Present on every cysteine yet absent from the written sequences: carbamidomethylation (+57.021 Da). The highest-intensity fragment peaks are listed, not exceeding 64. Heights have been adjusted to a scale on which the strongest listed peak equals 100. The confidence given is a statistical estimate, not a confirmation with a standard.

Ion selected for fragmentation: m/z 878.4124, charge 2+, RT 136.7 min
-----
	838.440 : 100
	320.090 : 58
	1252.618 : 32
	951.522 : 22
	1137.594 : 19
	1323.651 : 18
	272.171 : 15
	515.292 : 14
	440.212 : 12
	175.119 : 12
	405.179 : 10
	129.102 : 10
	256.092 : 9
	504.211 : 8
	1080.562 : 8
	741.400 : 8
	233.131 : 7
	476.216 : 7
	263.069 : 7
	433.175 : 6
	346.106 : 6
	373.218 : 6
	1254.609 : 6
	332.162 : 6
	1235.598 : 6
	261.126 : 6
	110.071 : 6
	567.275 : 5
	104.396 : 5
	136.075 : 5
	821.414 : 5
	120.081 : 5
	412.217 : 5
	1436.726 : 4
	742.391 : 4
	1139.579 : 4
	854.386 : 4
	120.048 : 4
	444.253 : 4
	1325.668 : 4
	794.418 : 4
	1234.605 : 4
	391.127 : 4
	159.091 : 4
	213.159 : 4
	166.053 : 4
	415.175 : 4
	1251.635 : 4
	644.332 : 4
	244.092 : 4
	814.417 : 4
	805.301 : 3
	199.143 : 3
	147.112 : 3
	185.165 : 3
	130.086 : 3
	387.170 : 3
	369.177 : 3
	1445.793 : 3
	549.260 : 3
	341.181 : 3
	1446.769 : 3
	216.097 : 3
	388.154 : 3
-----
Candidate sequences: {"GDM[Oxidation]LAN[Deamidated]GELPPEAATPR": "confident, 99%"}
Intensity explained: 76%; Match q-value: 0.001; Measured neutral mass: 1754.810 Da
Annotated peaks:
- y1, 175.119
- internal M[Oxidation]L-CO, 233.131
- internal AN[Deamidated]G, 244.092
- b3-CH4SO, 256.092
- internal M[Oxidation]L, 261.126
- internal DM[Oxidation], 263.069
- y2, 272.171
- b3, 320.090
- internal M[Oxidation]LA, 332.162
- internal AATP, 341.181
- b4-CH4SO, 369.177
- y3, 373.218
- a4, 405.179
- b4, 433.175
- b5-CH4SO, 440.212
- y4, 444.253
- a5, 476.216
- b5, 504.211
- y5, 515.292
- internal PPEAAT, 567.275
- y6, 644.332
- b8, 805.301
- y8-NH3, 821.414
- y8, 838.440
- b9-CH4SO, 854.386
- y9, 951.522
- y10, 1080.562
- y11, 1137.594
- y12-H2O, 1234.605
- y12-NH3, 1235.598
- y12, 1252.618
- y13, 1323.651
- y14, 1436.726

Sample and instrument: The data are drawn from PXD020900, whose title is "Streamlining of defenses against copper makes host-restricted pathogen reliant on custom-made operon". organism=Bordetella bronchiseptica. Experimental condition: material: cells; medium: Stainer-Scholte medium. The protein sample was treated with trypsin for digestion. Spectra from Q Exactive.